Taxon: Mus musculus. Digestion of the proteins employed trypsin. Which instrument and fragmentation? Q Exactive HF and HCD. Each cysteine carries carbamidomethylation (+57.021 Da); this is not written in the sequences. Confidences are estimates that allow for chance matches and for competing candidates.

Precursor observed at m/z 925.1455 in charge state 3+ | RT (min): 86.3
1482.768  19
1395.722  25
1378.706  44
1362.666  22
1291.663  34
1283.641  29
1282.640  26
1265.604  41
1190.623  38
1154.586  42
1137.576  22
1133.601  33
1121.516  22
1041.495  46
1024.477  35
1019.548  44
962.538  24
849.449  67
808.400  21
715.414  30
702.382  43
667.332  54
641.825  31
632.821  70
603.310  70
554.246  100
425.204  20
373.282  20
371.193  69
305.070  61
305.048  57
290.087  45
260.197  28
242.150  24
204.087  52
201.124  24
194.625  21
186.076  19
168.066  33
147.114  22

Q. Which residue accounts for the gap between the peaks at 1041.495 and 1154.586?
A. Taking the difference yields 113.091, in agreement with leucine or isoleucine (L/I), residue mass 113.084.

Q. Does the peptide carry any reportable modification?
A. Modifications to report: none.

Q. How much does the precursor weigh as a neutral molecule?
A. Using (m/z − 1.00728) × 3, the mass is 2772.415 Da.

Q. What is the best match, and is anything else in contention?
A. QTLNRPDSELQLSTGNGLFVNNDLK (confidence 99%)

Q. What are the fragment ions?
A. y1 147.114, int. LS 201.124, int. LQ 242.150, y2 260.197, int. ELQ 371.193, y5 603.310, b11-H2O²⁺ 632.821, b11²⁺ 641.825, y6 702.382, b7-NH3 808.400, y7 849.449, y8 962.538, y9 1019.548, b9-NH3 1024.477, b9 1041.495, y10 1133.601, b10-NH3 1137.576, b10 1154.586, y11 1190.623, b11-NH3 1265.604, b11 1282.640, b11 13C 1283.641, y12 1291.663, y13 1378.706, b12 1395.722, b13 1482.768